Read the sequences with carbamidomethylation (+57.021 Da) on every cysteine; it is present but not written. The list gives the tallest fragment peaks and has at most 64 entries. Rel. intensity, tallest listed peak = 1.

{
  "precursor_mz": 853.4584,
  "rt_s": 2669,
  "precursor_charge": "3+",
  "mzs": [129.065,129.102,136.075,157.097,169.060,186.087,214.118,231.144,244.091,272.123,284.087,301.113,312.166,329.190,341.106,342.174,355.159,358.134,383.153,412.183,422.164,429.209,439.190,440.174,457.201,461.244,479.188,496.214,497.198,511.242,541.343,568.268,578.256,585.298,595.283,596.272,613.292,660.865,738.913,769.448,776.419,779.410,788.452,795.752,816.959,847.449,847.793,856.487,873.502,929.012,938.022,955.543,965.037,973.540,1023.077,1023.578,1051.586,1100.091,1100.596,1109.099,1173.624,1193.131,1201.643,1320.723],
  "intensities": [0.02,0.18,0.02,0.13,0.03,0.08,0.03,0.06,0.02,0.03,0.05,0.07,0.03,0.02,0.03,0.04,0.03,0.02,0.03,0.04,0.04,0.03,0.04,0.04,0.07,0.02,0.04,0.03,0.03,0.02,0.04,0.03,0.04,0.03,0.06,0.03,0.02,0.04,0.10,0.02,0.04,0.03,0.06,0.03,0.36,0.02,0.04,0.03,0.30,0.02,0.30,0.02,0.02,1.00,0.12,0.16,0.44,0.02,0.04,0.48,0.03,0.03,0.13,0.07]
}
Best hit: GVGQDGVAELGVRPGGGPVSVELVGPR [0.99]
PTMs: none
Calculated monoisotopic mass: 2557.3612 Da
Error: -3.1 ppm
Protein match: Immunoglobulin superfamily member 8 (IGSF8, Q969P0)
Protein's organism: Homo sapiens
Stretches of unproven order: G1-V2, P14-V19, V21-E22, L23-V24, G25-R27
Matched peaks: 329.190 is y3 +GPR | 541.343 is y5 +LV | 769.448 is y7 +VE | 856.487 is y8 +S | 1320.723 is y14 | 660.865 is y14^2+ | 738.913 is y15^2+ +R | 788.452 is y16^2+ +V | 816.959 is y17^2+ +G | 873.502 is y18^2+ +L | 938.022 is y19^2+ +E | 973.540 is y20^2+ +A | 1023.077 is y21^2+ +V | 1051.586 is y22^2+ +G | 1109.099 is y23^2+ +D | 1201.643 is y25^2+ +GQ | 157.097 is b2 +GV | 214.118 is b3 +G | 342.174 is b4 +Q | 457.201 is b5 +D | 613.292 is b7 +GV | 312.166 is y3-17 | 929.012 is y19-18^2+ | 1100.091 is y23-18^2+ | 1193.131 is y25-17^2+ | 439.190 is b5-18 | 440.174 is b5-17 | 496.214 is b6-18 | 497.198 is b6-17 | 595.283 is b7-18 | 129.102 is a2 | 429.209 is a5 | 585.298 is a7 | 847.449 is parent-18^3+ | 186.087 is internal GQ | 244.091 is internal QD | 272.123 is internal DGV | 301.113 is internal GQD | 358.134 is internal GQDG | 1023.578 is y21^2+ 13C | 1100.596 is y23-18^2+ 13C

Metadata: Sample origin: Homo sapiens. Fragmented using HCD.